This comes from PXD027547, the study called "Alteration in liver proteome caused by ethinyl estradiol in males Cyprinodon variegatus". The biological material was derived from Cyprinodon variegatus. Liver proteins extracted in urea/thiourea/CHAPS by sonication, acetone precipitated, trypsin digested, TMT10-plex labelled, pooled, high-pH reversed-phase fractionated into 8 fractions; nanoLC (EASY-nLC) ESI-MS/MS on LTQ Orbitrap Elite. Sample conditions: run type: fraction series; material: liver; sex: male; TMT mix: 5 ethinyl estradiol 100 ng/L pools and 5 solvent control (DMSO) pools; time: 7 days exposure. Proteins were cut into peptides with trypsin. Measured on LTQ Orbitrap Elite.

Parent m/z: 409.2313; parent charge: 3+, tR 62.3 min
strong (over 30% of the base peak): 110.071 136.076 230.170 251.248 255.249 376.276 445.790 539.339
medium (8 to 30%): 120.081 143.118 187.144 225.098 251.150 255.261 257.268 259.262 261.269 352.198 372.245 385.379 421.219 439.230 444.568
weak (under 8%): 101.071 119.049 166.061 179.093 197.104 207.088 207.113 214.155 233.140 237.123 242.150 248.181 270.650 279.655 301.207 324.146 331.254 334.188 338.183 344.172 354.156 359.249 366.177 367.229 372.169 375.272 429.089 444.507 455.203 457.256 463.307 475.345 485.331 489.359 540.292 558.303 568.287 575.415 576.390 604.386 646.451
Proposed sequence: TLHSFTYK(tmt)
Certainty: fairly confident
Runners-up: none found
Monoisotopic mass: 1224.6706 Da; Matched intensity: 55%; Backbone bonds with an ion: 4 of 7; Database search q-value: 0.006; Protein match: Cytochrome P450 4V2 (A0A3Q2E6G6); Residues: 253-260; Precursor neutral mass: 1224.672 Da; Order not fixed by the main ion series: T1-H3, F5-T6
Assignments: y1 (376.276) | y2 (539.339) | b3 (352.198) | b4 (439.230) | y1-NH3 (359.249) | b3-H2O (334.188) | b4-H2O (421.219) | b5-H2O (568.287) | a2 (187.144) | internal HS-CO (197.104) | internal HS-H2O (207.088) | internal HS (225.098) | internal LH (251.150) | internal LHS (338.183) | internal HSF-H2O (354.156) | internal HSF (372.169) | imm(H) (110.071) | imm(F) (120.081) | imm(Y) (136.076) | tag ion (230.170)